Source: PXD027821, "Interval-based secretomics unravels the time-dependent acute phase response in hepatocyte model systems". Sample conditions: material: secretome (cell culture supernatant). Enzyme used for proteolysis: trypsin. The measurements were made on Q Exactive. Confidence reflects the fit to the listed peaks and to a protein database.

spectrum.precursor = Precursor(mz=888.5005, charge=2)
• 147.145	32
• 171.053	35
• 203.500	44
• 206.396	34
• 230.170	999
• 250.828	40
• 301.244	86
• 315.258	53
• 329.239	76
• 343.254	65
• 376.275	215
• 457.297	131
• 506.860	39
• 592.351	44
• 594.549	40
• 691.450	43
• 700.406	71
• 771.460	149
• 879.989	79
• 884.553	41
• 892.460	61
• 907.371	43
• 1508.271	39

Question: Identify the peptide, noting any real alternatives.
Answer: {"[TMT6plex]-VQSLNIENGSEK[TMT6plex]": "99%"}

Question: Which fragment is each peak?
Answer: 376.275: y1; 592.351: y3; 892.460: y6; 329.239: b1; 457.297: b2; 771.460: b5; 884.553: b6; 301.244: a1; 879.989: precursor-NH3 2+; 230.170: intact tag

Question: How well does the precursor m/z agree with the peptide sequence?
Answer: theoretical_mz=888.4988; error=+1.9 ppm.

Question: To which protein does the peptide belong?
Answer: Thyroid receptor-interacting protein 11 (TRIP11, Q15643), residues 999 to 1010.

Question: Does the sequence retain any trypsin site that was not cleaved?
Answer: No.

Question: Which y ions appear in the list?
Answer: y1, y3 and y6.